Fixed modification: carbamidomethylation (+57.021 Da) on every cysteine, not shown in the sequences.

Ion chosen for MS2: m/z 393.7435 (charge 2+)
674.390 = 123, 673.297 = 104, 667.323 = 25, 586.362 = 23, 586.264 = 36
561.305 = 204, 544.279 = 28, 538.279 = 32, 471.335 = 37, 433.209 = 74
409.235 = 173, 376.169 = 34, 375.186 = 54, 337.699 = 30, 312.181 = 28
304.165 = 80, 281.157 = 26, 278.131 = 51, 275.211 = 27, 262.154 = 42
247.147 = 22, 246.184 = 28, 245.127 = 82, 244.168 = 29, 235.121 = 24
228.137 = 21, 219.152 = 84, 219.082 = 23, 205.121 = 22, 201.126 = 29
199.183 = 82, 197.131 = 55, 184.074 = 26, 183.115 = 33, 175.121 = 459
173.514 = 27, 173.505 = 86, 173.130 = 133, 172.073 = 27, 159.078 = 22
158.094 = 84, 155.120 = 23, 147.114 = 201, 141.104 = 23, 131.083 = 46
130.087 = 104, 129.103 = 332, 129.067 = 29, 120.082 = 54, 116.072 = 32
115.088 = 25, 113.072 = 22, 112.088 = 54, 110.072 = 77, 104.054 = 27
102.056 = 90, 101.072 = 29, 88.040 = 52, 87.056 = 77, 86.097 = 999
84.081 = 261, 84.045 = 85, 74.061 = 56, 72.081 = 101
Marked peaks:
- 147.114: y1
- 275.211: y2
- 471.335: y4
- 586.362: y5
- 201.126: b2
- 129.103: y1-H2O
- 130.087: y1-NH3
- 183.115: b2-H2O
- 74.061: a1
- 173.130: a2
- 72.081: immonium V
- 84.081: immonium K-NH3
- 88.040: immonium D
First choice: TVDPVKK
Chance of being right: 0.90
Formula: C35H63N9O11
Explained intensity: 26%
Bond coverage: 4 of 6
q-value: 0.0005
Stretches of unproven order: T1-V2, P4-V5

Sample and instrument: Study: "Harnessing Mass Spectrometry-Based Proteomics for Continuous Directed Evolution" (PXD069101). The sample derives from Saccharomyces cerevisiae. Experimental condition: method: nano C18 LC, Orbitrap Fusion DDA, label-free. Protease used: trypsin. Fragmentation used: HCD.